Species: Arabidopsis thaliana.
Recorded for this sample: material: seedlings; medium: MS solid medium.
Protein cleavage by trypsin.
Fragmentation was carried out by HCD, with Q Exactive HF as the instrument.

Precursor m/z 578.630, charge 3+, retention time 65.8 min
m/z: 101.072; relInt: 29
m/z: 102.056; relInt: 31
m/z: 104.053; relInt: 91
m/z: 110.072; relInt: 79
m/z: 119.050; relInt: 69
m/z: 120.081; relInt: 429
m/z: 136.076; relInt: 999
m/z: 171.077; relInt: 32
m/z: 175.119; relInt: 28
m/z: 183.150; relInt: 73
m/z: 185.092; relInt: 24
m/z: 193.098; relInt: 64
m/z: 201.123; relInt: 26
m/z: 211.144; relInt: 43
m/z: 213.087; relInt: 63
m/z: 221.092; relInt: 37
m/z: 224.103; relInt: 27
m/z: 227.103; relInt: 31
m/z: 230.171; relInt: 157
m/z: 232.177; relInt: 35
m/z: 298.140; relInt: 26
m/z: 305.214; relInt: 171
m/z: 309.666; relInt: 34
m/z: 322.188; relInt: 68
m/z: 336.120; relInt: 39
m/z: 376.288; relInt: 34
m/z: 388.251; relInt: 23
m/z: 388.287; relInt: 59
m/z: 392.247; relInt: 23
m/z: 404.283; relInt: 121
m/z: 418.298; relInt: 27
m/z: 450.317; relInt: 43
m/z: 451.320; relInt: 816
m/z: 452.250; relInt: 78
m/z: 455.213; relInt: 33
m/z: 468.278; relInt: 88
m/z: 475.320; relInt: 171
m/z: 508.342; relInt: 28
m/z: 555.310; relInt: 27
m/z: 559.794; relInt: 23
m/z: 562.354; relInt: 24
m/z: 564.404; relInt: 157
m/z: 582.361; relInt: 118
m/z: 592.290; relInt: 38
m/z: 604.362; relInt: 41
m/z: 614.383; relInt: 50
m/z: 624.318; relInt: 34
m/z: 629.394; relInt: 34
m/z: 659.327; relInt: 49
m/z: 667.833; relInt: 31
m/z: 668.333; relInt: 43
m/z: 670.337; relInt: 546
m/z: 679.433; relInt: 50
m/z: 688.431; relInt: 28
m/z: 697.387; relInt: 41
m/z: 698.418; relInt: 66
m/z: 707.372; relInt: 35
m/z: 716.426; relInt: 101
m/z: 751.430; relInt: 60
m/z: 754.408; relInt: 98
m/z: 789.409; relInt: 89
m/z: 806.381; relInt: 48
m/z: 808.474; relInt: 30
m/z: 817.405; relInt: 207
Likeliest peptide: [TMTpro]-YSDFYGDMK[TMTpro] [confident]
Matched intensity: 61% | Bond coverage: 8 of 8 | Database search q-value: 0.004 | Precursor neutral mass: 1732.868 Da | Order not shown by the fragments: none
Explained peaks:
451.320	y1
582.361	y2
697.387	y3
754.408	y4
468.278	b1
555.310	b2
670.337	b3
817.405	b4
789.409	a4
193.098	internal YG-CO
221.092	internal YG
336.120	internal YGD
104.053	immonium M
120.081	immonium F
136.076	immonium Y
305.214	cleaved tag